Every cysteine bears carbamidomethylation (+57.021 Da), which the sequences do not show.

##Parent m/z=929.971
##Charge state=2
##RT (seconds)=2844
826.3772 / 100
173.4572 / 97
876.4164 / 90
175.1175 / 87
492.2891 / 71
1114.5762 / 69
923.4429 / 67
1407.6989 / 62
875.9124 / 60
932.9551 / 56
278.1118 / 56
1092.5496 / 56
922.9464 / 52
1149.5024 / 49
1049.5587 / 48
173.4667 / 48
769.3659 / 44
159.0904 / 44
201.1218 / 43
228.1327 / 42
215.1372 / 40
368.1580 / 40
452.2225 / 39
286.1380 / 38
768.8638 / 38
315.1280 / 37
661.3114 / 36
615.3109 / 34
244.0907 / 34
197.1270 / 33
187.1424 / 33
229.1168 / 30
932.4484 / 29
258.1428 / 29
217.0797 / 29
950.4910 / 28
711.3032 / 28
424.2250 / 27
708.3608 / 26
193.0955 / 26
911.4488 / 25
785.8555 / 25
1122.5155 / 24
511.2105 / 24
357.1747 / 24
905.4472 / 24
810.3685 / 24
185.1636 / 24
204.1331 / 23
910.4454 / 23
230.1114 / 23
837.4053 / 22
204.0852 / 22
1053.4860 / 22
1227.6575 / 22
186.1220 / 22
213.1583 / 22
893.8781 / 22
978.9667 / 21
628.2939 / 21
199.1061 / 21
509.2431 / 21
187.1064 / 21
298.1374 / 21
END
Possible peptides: {"VSQHGSDVVIETDFGLR": 0.99}
PTMs: none; Elemental formula: C80H127N23O28; Theoretical neutral mass: 1857.9221 Da; Matched intensity: 22%
Ion assignments:
y1: 175.1175
y4: 492.2891
y13: 1407.6989
y9: 1049.5587
b4: 452.2225
y8: 950.4910
b7: 711.3032
a4: 424.2250
y6: 708.3608
b8: 810.3685
y7: 837.4053
b5: 509.2431
b2: 187.1064
b3-NH3: 298.1374

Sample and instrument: Sample details: organism: mouse gut microbiome with Escherichia coli spike-in; material: feces peptides spiked with E. coli peptides; treatment: 13C-labeled E. coli peptide spike-in; dose: 50 atom% 13C. The proteins had been digested by trypsin. Spectra from Orbitrap Fusion, fragmentation method HCD.